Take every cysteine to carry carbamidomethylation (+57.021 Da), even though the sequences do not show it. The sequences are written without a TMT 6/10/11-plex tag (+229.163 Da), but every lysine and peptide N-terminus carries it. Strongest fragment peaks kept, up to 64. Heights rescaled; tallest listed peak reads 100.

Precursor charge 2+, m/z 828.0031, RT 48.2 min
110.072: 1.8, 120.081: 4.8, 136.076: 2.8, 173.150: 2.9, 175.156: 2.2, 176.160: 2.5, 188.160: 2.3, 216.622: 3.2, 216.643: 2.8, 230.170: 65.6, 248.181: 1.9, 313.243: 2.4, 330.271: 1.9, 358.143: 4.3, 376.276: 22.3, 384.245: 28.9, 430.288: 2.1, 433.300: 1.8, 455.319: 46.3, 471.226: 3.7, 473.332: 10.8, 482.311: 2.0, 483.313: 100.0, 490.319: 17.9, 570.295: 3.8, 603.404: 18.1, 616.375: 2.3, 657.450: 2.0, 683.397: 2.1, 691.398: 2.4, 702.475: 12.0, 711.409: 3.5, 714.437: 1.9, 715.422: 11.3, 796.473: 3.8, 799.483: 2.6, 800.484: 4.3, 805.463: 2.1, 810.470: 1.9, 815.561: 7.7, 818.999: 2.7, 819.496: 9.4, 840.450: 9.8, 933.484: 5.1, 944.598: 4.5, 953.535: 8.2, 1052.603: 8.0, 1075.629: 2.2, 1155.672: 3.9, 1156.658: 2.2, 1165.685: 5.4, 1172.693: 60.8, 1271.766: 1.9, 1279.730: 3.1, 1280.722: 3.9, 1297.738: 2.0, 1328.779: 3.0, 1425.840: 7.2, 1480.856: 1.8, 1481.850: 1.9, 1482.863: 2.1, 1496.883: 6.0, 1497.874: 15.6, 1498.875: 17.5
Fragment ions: 376.276 (y1 +K), 490.319 (y2 +N), 603.404 (y3 +L), 702.475 (y4 +V), 815.561 (y5 +I), 944.598 (y6 +E), 1172.693 (y8 +PM), 1271.766 (y9 +V), 1328.779 (y10 +G), 384.245 (b2 +PG), 483.313 (b3 +V), 711.409 (b5 +PM), 840.450 (b6 +E), 953.535 (b7 +I), 1052.603 (b8 +V), 1165.685 (b9 +L), 1279.730 (b10 +N), 1155.672 (y8-17), 455.319 (a3), 818.999 (precursor-18^2), 819.496 (precursor-17^2), 358.143 (int(PME)), 471.226 (int(PMEI)), 570.295 (int(PMEIV)), 230.170 (cleaved tag), 1280.722 (b10 M+1)
Candidates, best first:
#1 PGVPMEIVLNK | almost certain, 99%
Modifications: only the fixed ones; Molecular formula: C70[13C]8H133N15[15N]2O19S; Theoretical neutral mass: 1653.9893 Da; Backbone bonds with an ion: 9 of 10; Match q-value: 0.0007; From protein: Hypoxia up-regulated protein 1 (Hyou1, Q63617); Residues: 52-62; Residues whose order the peaks leave open: P4-M5

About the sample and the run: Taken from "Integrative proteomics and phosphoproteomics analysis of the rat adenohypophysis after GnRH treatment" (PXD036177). The analysed material came from Rattus norvegicus. Recorded for this sample: material: adenohypophysis; multiplexed conditions: negative control and GnRH (gonadorelin) treated. Digestion enzyme: trypsin. Acquisition details: instrument Q Exactive HF, fragmentation HCD.